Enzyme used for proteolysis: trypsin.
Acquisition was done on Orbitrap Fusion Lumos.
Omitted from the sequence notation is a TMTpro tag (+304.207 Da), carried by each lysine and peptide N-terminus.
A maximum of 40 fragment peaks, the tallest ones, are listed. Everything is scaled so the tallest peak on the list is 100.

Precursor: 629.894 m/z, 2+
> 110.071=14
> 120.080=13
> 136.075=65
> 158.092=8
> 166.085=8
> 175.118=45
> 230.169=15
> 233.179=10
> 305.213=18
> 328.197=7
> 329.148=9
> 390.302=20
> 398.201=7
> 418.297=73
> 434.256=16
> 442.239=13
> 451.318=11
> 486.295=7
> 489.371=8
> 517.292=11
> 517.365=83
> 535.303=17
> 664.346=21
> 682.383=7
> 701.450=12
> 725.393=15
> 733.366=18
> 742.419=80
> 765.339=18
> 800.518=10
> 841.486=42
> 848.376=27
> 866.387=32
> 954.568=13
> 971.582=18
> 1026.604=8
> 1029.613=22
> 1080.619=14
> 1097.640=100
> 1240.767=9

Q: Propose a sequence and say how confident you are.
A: LVPSVNGIR (prob. 99%)

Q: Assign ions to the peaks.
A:
- 158.092: y1-NH3
- 175.118: y1
- 305.213: intact tag
- 328.197: y3-NH3
- 390.302: a1
- 398.201: internal PSVN
- 418.297: b1
- 442.239: y4-NH3
- 489.371: a2
- 517.365: b2
- 701.450: b4
- 725.393: y7-NH3
- 742.419: y7
- 800.518: b5
- 841.486: y8
- 971.582: b7

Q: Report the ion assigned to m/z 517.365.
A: m/z 517.365, ion b2, the first 2 residues (LV), charge 1+.

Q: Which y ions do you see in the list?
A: y1, y7 and y8.

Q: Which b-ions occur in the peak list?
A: b1, b2, b4, b5 and b7.

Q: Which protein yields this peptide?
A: C-1-tetrahydrofolate synthase, cytoplasmic (Mthfd1, Q922D8), residues 479 to 487.